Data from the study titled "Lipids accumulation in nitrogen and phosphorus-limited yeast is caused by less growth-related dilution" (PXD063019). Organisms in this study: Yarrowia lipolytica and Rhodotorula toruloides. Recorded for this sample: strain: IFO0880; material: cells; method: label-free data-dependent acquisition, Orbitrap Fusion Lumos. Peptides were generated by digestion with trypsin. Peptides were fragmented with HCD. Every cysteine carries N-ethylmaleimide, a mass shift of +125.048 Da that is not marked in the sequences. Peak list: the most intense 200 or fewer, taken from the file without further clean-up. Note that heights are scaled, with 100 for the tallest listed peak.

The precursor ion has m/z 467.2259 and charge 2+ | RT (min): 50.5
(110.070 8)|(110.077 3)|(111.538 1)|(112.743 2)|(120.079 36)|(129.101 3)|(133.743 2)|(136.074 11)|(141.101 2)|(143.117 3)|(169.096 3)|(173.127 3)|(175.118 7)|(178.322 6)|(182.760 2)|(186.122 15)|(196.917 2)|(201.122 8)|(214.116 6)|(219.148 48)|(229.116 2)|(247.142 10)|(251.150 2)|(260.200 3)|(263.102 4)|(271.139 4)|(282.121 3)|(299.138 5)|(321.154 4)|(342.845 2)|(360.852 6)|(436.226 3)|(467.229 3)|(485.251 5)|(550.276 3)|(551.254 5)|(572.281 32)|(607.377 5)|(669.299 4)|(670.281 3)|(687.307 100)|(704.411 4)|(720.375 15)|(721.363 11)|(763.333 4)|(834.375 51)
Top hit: VFDSFYR
Match probability: 0.99
Monoisotopic mass: 932.4392 Da | Precursor error: -2.1 ppm | Backbone bonds with an ion: 5 of 6 | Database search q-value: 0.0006
Fragment ions: 120.079 -> immonium F; 136.074 -> immonium Y; 175.118 -> y(1); 219.148 -> a(2); 247.142 -> b(2); 263.102 -> FD internal; 321.154 -> y(2)-NH3; 485.251 -> y(3); 572.281 -> y(4); 669.299 -> y(5)-H2O; 670.281 -> y(5)-NH3; 687.307 -> y(5); 834.375 -> y(6)